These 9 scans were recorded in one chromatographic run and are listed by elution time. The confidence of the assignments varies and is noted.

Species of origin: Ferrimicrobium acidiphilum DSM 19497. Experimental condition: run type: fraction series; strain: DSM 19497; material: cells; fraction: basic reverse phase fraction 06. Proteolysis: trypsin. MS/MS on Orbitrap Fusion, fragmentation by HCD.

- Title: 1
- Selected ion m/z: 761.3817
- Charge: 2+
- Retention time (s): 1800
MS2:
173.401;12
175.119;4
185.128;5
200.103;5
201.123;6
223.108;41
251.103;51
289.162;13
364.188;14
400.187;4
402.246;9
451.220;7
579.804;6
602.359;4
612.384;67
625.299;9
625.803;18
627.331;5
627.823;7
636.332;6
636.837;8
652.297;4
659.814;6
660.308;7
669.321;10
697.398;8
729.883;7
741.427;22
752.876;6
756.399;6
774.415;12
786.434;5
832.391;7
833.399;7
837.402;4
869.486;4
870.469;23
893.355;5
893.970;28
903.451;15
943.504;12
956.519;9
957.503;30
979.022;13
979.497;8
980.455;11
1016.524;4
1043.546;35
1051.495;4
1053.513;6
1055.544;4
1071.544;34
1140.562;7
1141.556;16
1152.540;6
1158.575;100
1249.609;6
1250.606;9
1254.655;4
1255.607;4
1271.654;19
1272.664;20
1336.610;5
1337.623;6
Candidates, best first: {"SYISNSQ(+0.98)Q(+0.98)PLLNR": "95%"}
Precursor mass error: +1.2 ppm
Intensity explained: 60%
Protein's organism: Ferrimicrobium acidiphilum
Fragment annotation: 175.119 -> y1; 201.123 -> internal IS; 223.108 -> a2; 251.103 -> b2; 289.162 -> y2; 364.188 -> b3; 402.246 -> y3; 451.220 -> b4; 612.384 -> y5; 627.331 -> y11-H2O(2+); 627.823 -> y11-NH3(2+); 636.332 -> y11(2+); 636.837 -> y11(2+) 13C; 652.297 -> b6; 741.427 -> y6; 870.469 -> y7; 893.355 -> b8-NH3; 957.503 -> y8; 1071.544 -> y9; 1140.562 -> y10-H2O; 1141.556 -> y10-NH3; 1158.575 -> y10; 1271.654 -> y11; 1272.664 -> y11 13C

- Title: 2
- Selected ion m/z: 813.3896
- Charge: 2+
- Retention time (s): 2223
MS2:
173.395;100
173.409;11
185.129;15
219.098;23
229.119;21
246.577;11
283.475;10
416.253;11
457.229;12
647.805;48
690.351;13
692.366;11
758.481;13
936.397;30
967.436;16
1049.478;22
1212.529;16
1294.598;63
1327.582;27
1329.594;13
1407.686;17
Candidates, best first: {"LDVEFKEFGNDIAE": "85%"}
Precursor mass error: +1.6 ppm
Intensity explained: 37%
Protein's organism: Ferrimicrobium acidiphilum
Fragment annotation: 219.098 -> y2; 229.119 -> b2; 457.229 -> b4; 647.805 -> b11(2+); 1294.598 -> b11; 1407.686 -> b12

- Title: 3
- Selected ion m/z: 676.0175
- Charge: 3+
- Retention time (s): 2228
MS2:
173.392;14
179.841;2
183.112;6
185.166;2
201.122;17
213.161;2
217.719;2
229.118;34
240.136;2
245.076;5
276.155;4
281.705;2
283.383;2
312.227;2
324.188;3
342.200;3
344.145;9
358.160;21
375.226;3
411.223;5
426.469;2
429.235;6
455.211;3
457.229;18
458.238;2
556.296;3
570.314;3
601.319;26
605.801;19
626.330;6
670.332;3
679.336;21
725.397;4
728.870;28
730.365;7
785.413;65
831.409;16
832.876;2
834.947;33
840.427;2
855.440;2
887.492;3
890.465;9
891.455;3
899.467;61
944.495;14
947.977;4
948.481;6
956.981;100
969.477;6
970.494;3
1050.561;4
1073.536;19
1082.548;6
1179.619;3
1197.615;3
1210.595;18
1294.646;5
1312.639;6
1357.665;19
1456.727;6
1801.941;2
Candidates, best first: {"IDEVIVFHELTQ(+0.98)PEVEK": "99%"}
Precursor mass error: +0.0 ppm
Intensity explained: 86%
Protein's organism: Ferrimicrobium acidiphilum
Fragment annotation: 185.166 -> internal VI-CO; 201.122 -> a2; 213.161 -> internal VI; 229.118 -> b2; 245.076 -> internal DE; 276.155 -> y2; 312.227 -> internal VIV; 342.200 -> internal EVI; 344.145 -> internal DEV; 358.160 -> b3; 375.226 -> y3; 429.235 -> a4; 455.211 -> internal Q(+0.98)PEV; 457.229 -> b4; 570.314 -> b5; 601.319 -> y5; 605.801 -> y10(2+); 679.336 -> y11(2+); 728.870 -> y12(2+); 730.365 -> y6; 785.413 -> y13(2+); 831.409 -> y7; 834.947 -> y14(2+); 890.465 -> y15-H2O(2+); 899.467 -> y15(2+); 944.495 -> y8; 947.977 -> y16-H2O(2+); 948.481 -> y16-H2O(2+) 13C; 956.981 -> y16(2+); 1073.536 -> y9; 1082.548 -> b9; 1210.595 -> y10; 1357.665 -> y11; 1456.727 -> y12

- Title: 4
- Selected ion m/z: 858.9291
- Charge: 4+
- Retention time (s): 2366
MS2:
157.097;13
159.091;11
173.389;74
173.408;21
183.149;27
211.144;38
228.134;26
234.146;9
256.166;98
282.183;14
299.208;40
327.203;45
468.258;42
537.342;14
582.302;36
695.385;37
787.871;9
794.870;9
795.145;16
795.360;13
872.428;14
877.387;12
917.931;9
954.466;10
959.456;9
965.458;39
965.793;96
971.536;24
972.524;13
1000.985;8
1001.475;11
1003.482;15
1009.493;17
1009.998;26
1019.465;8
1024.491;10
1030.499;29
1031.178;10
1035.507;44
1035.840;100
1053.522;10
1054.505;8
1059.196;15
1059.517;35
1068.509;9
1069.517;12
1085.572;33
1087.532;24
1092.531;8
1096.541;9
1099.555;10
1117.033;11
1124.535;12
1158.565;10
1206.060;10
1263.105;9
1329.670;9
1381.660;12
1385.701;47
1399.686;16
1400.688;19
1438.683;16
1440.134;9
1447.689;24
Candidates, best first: {"VGVAPLPTFSGHSYP(+15.99)GYSTIGGWNLYINPHSK": "30%"}
Fragment annotation: 157.097 -> b2; 159.091 -> imm. W; 228.134 -> internal GVA; 234.146 -> y2; 256.166 -> b3; 282.183 -> internal APL; 299.208 -> a4; 327.203 -> b4; 468.258 -> y4; 537.342 -> b6; 582.302 -> y5; 695.385 -> y6; 795.145 -> y29(4+); 971.536 -> y8; 1085.572 -> y9; 1385.701 -> y12

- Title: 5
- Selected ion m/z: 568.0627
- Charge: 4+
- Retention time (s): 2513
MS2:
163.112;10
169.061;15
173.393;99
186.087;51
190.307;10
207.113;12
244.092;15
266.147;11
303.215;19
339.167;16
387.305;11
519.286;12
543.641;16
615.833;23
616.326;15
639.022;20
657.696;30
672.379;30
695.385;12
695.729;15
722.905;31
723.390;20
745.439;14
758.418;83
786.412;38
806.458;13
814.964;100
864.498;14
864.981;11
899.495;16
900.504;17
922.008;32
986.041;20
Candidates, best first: {"ANLGADVLATLHNSFLLTN(+0.98)KR": "95%"}
Precursor mass error: -0.4 ppm
Intensity explained: 63%
Protein's organism: Ferrimicrobium acidiphilum
Fragment annotation: 169.061 -> b2-NH3; 186.087 -> b2; 244.092 -> internal GAD; 303.215 -> y2; 339.167 -> b4-NH3; 519.286 -> y4; 543.641 -> y14(3+); 615.833 -> y10(2+); 657.696 -> y18(3+); 672.379 -> y11(2+); 695.385 -> y19(3+); 722.905 -> y12(2+); 758.418 -> y13(2+); 806.458 -> y14-NH3(2+); 814.964 -> y14(2+); 864.498 -> y15(2+); 922.008 -> y16(2+); 986.041 -> y18(2+)

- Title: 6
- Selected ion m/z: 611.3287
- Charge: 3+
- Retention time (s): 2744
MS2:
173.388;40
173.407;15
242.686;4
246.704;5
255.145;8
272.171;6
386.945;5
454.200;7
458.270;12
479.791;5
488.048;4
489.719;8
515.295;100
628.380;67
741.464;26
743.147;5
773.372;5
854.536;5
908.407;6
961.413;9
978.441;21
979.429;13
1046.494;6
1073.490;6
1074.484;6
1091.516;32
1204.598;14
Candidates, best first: {"VGFDGVNW(+31.99)ALLIGSVPR": "35%"}
Fragment annotation: 255.145 -> y2-NH3; 272.171 -> y2; 458.270 -> y4; 515.295 -> y5; 628.380 -> y6; 741.464 -> y7; 854.536 -> y8; 961.413 -> b9-NH3; 978.441 -> b9; 1073.490 -> b10-H2O; 1074.484 -> b10-NH3; 1091.516 -> b10; 1204.598 -> b11

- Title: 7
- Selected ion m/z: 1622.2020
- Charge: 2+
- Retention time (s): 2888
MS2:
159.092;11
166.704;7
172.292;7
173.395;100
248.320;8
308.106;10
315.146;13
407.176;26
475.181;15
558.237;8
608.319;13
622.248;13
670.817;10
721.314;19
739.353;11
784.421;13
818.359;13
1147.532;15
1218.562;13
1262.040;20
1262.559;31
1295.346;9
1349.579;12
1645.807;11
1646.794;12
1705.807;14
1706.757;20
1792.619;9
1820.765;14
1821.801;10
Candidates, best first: {"WQC(+57.02)FVPC(+57.02)GAGFLNGN(+0.98)GGAMASTGYMAGFWK": "55%", "WQC(+57.02)FVPC(+57.02)GAGFLN(+0.98)GNGGAMASTGYMAGFWK": "25%"}
These differ only in where the modification sits.
Fragment annotation, assuming the first: 159.092 -> imm. W; 308.106 -> internal C(+57.02)F; 315.146 -> b2; 407.176 -> internal C(+57.02)FV; 475.181 -> b3; 608.319 -> y5; 622.248 -> b4; 721.314 -> b5; 739.353 -> y6; 818.359 -> b6; 1147.532 -> y10; 1218.562 -> y11; 1262.040 -> y25(2+); 1349.579 -> y12; 1706.757 -> y17; 1820.765 -> y18

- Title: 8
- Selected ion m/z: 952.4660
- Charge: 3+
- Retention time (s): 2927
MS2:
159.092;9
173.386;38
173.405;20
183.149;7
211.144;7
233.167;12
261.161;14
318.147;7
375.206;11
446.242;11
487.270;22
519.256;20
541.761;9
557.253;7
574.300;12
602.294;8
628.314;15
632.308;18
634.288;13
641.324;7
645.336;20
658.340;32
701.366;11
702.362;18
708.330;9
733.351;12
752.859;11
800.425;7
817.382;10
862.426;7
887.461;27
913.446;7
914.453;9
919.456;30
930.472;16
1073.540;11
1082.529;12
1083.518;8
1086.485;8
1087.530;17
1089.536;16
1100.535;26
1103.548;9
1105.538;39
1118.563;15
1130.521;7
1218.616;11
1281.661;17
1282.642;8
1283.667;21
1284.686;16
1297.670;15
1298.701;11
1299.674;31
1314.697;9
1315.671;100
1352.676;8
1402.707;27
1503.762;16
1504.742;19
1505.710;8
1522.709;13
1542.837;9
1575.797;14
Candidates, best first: {"FLNAQAGDLSTYATSPIW(+31.99)SVVDGPWK": "70%", "FLNAQAGDLSTYATSPIWSVVDGPW(+31.99)K": "15%"}
These differ only in where the modification sits.
Protein's organism: Ferrimicrobium acidiphilum
Fragment annotation, assuming the first: 159.092 -> imm. W; 183.149 -> internal PI-CO; 211.144 -> internal PI; 233.167 -> a2; 261.161 -> b2; 375.206 -> b3; 446.242 -> b4; 487.270 -> y4; 574.300 -> b5; 602.294 -> y5; 628.314 -> b6-NH3; 645.336 -> b6; 658.340 -> y11(2+); 701.366 -> y6; 702.362 -> b7; 800.425 -> y7; 817.382 -> b8; 887.461 -> y8; 913.446 -> b9-NH3; 930.472 -> b9; 1087.530 -> y9-H2O; 1100.535 -> b11-H2O; 1105.538 -> y9; 1118.563 -> b11; 1218.616 -> y10; 1297.670 -> y11-H2O; 1315.671 -> y11; 1402.707 -> y12; 1503.762 -> y13; 1522.709 -> b15-H2O

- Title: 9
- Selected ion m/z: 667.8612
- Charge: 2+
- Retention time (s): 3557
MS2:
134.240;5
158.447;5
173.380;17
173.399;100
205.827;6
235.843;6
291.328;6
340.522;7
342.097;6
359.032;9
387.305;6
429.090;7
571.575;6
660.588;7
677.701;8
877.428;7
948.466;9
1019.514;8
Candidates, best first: {"WLFAPFDAAAIL": "65%"}
Fragment annotation: 877.428 -> b7; 948.466 -> b8; 1019.514 -> b9